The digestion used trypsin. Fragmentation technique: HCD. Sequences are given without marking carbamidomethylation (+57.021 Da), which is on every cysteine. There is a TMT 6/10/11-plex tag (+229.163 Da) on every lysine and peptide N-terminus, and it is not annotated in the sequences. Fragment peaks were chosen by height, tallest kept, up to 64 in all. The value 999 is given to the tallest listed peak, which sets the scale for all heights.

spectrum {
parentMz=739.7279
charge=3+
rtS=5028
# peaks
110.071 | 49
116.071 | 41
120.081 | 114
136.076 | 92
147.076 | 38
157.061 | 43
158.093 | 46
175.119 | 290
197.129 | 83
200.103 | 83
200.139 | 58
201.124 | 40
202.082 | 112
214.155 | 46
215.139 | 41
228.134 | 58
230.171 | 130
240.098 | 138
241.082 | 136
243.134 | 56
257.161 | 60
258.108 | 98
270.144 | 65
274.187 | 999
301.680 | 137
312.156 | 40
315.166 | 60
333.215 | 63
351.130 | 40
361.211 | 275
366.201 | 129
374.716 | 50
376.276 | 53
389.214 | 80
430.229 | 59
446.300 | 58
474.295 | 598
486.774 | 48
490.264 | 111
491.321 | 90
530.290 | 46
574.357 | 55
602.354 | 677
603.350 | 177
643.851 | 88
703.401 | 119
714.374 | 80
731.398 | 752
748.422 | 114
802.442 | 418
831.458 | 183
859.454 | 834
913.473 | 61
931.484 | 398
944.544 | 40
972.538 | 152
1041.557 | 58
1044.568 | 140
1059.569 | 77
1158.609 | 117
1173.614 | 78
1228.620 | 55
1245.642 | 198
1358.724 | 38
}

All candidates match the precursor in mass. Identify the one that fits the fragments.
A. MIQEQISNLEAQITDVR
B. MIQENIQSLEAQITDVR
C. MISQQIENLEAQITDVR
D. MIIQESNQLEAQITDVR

A
The matched b and y ions number 19 for A, 14 for B, 15 for C and 14 for D.

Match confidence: 98%
Peak identities:
m/z 175.119: y1
m/z 274.187: y2
m/z 389.214: y3
m/z 490.264: y4
m/z 603.350: y5
m/z 802.442: y7
m/z 931.484: y8
m/z 1044.568: y9
m/z 1158.609: y10
m/z 1245.642: y11
m/z 1358.724: y12
m/z 361.211: b1
m/z 474.295: b2
m/z 602.354: b3
m/z 731.398: b4
m/z 859.454: b5
m/z 972.538: b6
m/z 1059.569: b7
m/z 1173.614: b8
m/z 158.093: y1-NH3
m/z 257.161: y2-NH3
m/z 913.473: y8-H2O
m/z 1228.620: y11-NH3
m/z 714.374: b4-NH3
m/z 1041.557: b7-H2O
m/z 333.215: a1
m/z 446.300: a2
m/z 574.357: a3
m/z 703.401: a4
m/z 831.458: a5
m/z 944.544: a6
m/z 197.129: internal IT-H2O
m/z 200.103: internal AQ
m/z 200.139: internal NL-CO
m/z 201.124: internal IS
m/z 202.082: internal SN
m/z 215.139: internal IT
m/z 228.134: internal NL
m/z 240.098: internal QE-H2O
m/z 243.134: internal LE
m/z 258.108: internal QE
m/z 315.166: internal ISN
m/z 230.171: intact tag